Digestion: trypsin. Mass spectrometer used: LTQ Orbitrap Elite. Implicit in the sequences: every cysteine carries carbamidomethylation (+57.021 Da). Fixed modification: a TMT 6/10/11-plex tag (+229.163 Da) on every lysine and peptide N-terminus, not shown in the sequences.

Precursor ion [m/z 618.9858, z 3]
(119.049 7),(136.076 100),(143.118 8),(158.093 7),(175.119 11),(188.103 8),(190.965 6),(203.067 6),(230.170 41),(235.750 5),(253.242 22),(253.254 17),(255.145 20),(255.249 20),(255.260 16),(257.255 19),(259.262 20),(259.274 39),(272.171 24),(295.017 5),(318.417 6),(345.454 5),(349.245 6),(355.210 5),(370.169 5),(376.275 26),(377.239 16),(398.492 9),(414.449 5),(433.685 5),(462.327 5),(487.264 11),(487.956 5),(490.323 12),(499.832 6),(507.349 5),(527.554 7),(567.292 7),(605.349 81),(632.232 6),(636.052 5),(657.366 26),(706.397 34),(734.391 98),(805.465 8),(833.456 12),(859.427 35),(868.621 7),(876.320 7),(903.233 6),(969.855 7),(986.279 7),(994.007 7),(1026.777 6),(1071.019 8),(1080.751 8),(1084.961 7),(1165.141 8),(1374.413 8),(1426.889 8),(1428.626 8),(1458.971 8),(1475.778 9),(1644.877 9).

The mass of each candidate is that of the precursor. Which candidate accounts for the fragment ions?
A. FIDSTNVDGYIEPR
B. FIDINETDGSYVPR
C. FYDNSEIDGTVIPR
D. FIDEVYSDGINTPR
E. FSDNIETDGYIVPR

D. Counting the matched b and y ions gives 6 for A, 5 for B, 3 for C, 10 for D and 3 for E.

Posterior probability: 0.99
Peak annotations: 136.08 (imm(Y)); 158.09 (y1-NH3); 175.12 (y1); 203.07 (SD internal); 230.17 (whole tag); 255.15 (y2-NH3); 272.17 (y2); 349.25 (a1); 355.21 (y3-H2O); 377.24 (b1); 462.33 (a2); 487.26 (y4); 490.32 (b2); 605.35 (b3); 657.37 (y6); 706.40 (a4); 734.39 (b4); 805.47 (a5); 833.46 (b5); 859.43 (y8)